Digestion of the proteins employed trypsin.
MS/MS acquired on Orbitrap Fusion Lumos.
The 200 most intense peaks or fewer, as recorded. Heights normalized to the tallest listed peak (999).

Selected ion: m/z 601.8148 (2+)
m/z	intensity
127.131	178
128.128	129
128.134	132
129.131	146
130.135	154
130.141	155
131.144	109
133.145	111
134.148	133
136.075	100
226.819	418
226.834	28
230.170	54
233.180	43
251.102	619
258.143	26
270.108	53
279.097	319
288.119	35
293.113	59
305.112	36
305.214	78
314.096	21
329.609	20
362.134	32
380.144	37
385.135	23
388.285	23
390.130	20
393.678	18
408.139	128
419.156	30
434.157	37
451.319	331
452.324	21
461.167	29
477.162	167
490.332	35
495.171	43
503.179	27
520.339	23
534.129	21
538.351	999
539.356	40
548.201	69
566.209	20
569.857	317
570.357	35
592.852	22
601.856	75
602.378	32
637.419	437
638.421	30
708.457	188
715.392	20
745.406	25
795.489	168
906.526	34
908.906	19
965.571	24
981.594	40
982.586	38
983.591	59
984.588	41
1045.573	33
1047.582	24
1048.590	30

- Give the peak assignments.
  127.13  reporter ion
128.13  reporter ion
128.13  reporter ion
129.13  reporter ion
130.14  reporter ion
130.14  reporter ion
131.14  reporter ion
133.15  reporter ion
134.15  reporter ion
136.08  imm(Y)
251.10  a2
258.14  internal-SAV
270.11  internal-ESA-H2O
279.10  b2
288.12  internal-ESA
293.11  internal-YE
305.21  cleaved tag
380.14  a3
390.13  b3-H2O
408.14  b3
451.32  y1
452.32  y1 isotope
477.16  b4-H2O
495.17  b4
520.34  y2-H2O
538.35  y2
539.36  y2 isotope
548.20  b5-H2O
566.21  b5
637.42  y3
638.42  y3 isotope
708.46  y4
795.49  y5
906.53  y6-H2O

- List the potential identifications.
  DYESAVSK[TMTpro] (confidence 99%)

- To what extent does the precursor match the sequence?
  Calc. m/z 601.8148, error -0.1 ppm.

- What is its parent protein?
  ATP synthase subunit b (atpF, Q6MGM2), residues 92 to 99.

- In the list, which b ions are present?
  b2, b3, b4 and b5.